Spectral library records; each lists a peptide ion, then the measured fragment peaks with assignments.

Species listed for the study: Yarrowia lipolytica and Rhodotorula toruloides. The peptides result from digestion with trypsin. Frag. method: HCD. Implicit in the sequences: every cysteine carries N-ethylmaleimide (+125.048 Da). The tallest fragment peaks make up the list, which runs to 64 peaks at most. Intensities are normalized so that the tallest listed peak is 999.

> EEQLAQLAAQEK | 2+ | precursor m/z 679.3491
110.071 46
121.914 55
124.055 56
127.117 49
129.066 78
129.102 79 y1-H2O
143.117 74
147.112 74 y1
158.461 59
175.119 80
178.315 158
197.129 100
200.139 91
227.174 78
241.080 212 b2-H2O
242.148 254 internal-QL
244.162 66
258.106 144 internal-EQ
259.091 90 b2
276.154 151 y2
313.186 213 internal-QLA
353.386 75
368.030 75
369.139 899 b3-H2O
387.150 296 b3
404.209 80 y3
475.250 310 y4
482.224 268 b4-H2O
500.235 126 b4
541.305 145 y10-H2O^2
545.535 78
546.287 552 y5
553.262 228 b5-H2O
558.799 78
565.269 137
626.978 87
630.606 72
648.963 85
651.427 183
659.372 409 y6
661.383 217
670.358 142
670.851 87
687.374 103
770.404 280 y7-NH3
787.429 494 y7
841.451 105
858.466 999 y8
971.550 534 y9
972.538 133
1099.613 160 y10
P(correct): 99%

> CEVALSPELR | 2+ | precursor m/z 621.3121
120.080 188
136.075 269
147.112 50
158.092 143 y1-NH3
175.118 124 y1
178.321 134
186.088 49
197.128 85
199.070 39
201.068 133 a1
201.087 47
201.123 39 internal-LS
235.107 44
249.159 329
249.186 47
263.101 39
267.079 73
277.154 217
288.203 120 y2
303.177 139
312.178 66
318.144 62
330.112 409 a2
348.192 66
354.165 56
358.106 929 b2
425.262 55
429.185 40 a3
457.175 365 b3
475.227 47
514.299 212 y4
522.235 87
528.212 149 b4
546.262 86
588.327 148
590.246 61
598.747 45
601.331 651 y5
603.291 49
613.307 41
617.302 157
687.392 71
704.359 76
705.360 114
714.415 629 y6
715.327 47
764.368 202
785.452 999 y7
788.414 38
802.422 87
817.436 48
818.441 73
838.359 49
884.324 38
884.520 699 y8
887.479 80
893.410 124
905.477 166
949.490 64
950.481 40
964.449 438
1052.547 124
1064.515 47
1065.519 57
P(correct): 99%

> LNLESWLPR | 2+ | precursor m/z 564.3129
110.070 71
120.080 137
136.075 118
147.112 34
175.118 103 y1
178.314 133
178.333 40
183.112 153
200.138 147 a2
201.122 41
207.113 37
209.102 36
211.106 155 b2-NH3
215.139 51 internal-LE-CO
228.133 895 b2
233.163 55
243.133 87 internal-LE
245.075 31
255.144 61 y2-NH3
267.108 86
267.145 56
272.171 382 y2
275.174 58
280.165 61
281.123 31
286.146 35
296.196 112
303.170 51
320.135 45
338.145 160
341.217 183 b3
357.173 49 internal-NLE
385.254 182 y3
405.224 35
418.199 54
423.234 50
425.238 108
433.222 50
435.273 43
441.742 47 y7-H2O^2
450.752 41 y7^2
451.229 351
453.234 63 b4-NH3
470.257 39 b4
536.315 156
546.289 47
547.236 65
571.334 248 y4
621.295 31
658.365 999 y5
689.346 34
708.342 31
720.381 33
763.261 32
769.401 81 y6-H2O
772.439 33
787.408 901 y6
819.388 50
833.391 91
868.449 46
900.491 990 y7
997.487 30
1014.533 269 y8
1025.502 65
P(correct): 99%

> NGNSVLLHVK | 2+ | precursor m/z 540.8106
110.070 71 imm H
129.101 86 y1-H2O
130.085 73 y1-NH3
144.076 74 a2
147.112 201 y1
172.070 173 b2
174.065 109
185.070 103
237.133 52 internal-HV
246.155 49
246.180 217 y2
269.087 85 b3-NH3
286.113 117 b3
300.097 66
328.123 43
338.109 42
355.134 44 b4-H2O
356.119 69 b4-NH3
364.234 35 internal-LLH
373.146 74 b4
383.239 239 y3
410.166 43
419.715 66
427.191 34
437.178 37
455.189 36 b5-NH3
455.278 53 y8^2
463.301 48 internal-VLLH
466.271 39
475.279 60 y9-NH3^2
480.270 34
483.789 133 y9^2
488.782 121
496.323 214 y4
514.779 65
522.248 46
523.291 147
523.785 141
531.252 999
532.298 445 precursor-NH3^2
587.279 46
588.281 52
609.408 459 y5
649.401 36
687.284 42
708.476 261 y6
761.401 68
762.403 101
793.340 44
795.507 441 y7
815.318 54
816.321 159
835.433 47 b8
838.423 53
877.434 91
892.524 37 y8-NH3
909.549 180 y8
915.391 35
934.504 53 b9
949.548 36 y9-NH3
959.526 34
966.570 91 y9
976.556 150
977.548 34
P(correct): 99%

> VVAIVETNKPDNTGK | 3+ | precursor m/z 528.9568
129.101 21 y1-H2O
157.132 92
171.148 480 a2
185.127 65
185.164 92
199.143 197 b2
201.122 17
204.133 24 y2
213.159 43
229.117 23
239.175 14
270.180 66 b3
284.196 45 internal-VAI
305.182 16 y3
317.691 26
341.218 15
413.239 16 internal-AIVE
414.209 26
419.223 33 y4
452.236 18
475.227 16
476.216 17
479.742 28
487.747 24 y9^2
488.249 31
492.291 17
520.268 16
543.262 15 y10-H2O^2
543.764 34
545.275 18
545.775 24
552.269 45 y10^2
552.771 73
554.280 14
579.324 34
593.297 26
601.803 131 y11^2
602.305 274
603.286 17
604.279 25
631.303 103 y6
646.821 15
647.320 15
658.346 43 y12^2
658.847 161
685.358 62
693.864 325 y13^2
694.365 999
716.369 28
717.360 51
743.395 38 y14^2
743.900 183
759.403 21 y7
760.397 18
828.391 19
845.414 117
873.441 31 y8
958.466 17
974.490 60 y9
1086.516 20
1103.535 49 y10
1104.532 74
1202.598 30 y11
1203.600 62
P(correct): 99%